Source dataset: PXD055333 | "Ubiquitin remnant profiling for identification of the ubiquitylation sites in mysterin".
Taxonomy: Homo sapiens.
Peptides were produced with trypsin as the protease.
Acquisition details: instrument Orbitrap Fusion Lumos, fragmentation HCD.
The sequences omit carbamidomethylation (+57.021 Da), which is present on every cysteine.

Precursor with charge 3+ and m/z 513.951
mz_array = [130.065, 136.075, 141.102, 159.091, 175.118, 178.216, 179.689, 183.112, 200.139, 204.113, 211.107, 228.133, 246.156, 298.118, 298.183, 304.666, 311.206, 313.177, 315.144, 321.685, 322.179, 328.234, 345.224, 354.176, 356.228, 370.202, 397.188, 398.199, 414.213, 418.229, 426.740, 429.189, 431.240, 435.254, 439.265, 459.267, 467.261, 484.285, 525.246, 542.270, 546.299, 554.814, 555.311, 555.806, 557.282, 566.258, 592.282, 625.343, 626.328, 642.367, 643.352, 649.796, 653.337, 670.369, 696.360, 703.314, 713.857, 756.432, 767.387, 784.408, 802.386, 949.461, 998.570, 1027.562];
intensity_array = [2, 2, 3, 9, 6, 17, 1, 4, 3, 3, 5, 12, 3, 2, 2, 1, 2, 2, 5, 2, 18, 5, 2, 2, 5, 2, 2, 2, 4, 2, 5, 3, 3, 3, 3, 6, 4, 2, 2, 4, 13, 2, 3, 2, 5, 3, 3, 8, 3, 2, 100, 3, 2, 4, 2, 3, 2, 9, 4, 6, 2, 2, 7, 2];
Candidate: LNWQK[+114.0429]LPSNVAR [0.99]
Modified residues: a diglycine remnant of ubiquitin on K5
Elemental formula: C68H110N22O19
Theoretical neutral mass: 1538.8318 Da
Explained intensity: 74%
Backbone bonds with an ion: 10 of 11
Taxon: Homo sapiens
Residues whose order the peaks leave open: L1-N2
Peaks accounted for: {"y1": 175.118, "y2": 246.156, "y3": 345.224, "y4": 459.267, "y5": 546.299, "y6": 643.352, "y6^2+": 322.179, "y7": 756.432, "y8": 998.570, "b2": 228.133, "b3": 414.213, "b4": 542.270, "b5": 784.408, "y6-18": 625.343, "y6-17": 626.328, "y6-18^2+": 313.177, "y9-18^2+": 554.814, "y9-17^2+": 555.311, "b2-17": 211.107, "b3-17": 397.188, "b4-17": 525.246, "b5-17": 767.387, "a2": 200.139, "internal WQ": 315.144, "internal K[+114.0429]L-28": 328.234, "internal K[+114.0429]L": 356.228, "internal NWQ": 429.189, "internal QK[+114.0429]L": 484.285, "internal WQK[+114.0429]": 557.282, "internal WQK[+114.0429]L": 670.369, "immonium W": 159.091}